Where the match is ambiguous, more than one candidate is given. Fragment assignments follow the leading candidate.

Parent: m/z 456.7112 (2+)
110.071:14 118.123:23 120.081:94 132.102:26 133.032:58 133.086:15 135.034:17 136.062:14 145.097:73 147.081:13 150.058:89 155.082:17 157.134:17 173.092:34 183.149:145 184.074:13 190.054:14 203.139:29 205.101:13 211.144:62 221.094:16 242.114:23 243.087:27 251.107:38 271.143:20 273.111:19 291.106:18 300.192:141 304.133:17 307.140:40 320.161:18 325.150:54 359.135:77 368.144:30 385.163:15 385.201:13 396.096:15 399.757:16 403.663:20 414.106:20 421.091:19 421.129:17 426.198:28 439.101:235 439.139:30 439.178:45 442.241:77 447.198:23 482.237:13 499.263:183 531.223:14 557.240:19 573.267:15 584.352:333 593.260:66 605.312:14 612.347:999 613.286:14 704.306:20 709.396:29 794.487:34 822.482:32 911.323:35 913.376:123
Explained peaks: 150.058 = y1 +M | 251.107 = y2 +T | 593.260 = y6 | 173.092 = b2 +TA | 320.161 = b3 +F | 155.082 = b2-H2O | 145.097 = a2 | 120.081 = imm(F)
Assignment: TAFPGSTTM, 90%
Mods: none
Cleavages seen: 4 of 8
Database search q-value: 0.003
From protein: Mucin-12 (MUC12, Q9UKN1)
Species: Homo sapiens
Residues whose order the peaks leave open: T1-A2, P4-T7

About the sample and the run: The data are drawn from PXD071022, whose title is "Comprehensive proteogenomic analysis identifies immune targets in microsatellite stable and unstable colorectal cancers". Species: Homo sapiens. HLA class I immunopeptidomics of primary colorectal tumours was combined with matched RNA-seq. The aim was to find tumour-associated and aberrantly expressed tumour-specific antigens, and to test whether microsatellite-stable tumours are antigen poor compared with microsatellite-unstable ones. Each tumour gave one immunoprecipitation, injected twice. Recorded for this sample: material: primary tumor tissue (rectum); clinical group: rectum adenocarcinoma; extract: HLA class I peptides (W6/32 immunoprecipitation). The analysis was done without digesting the sample with a protease. Instrument for these spectra: Orbitrap Ascend.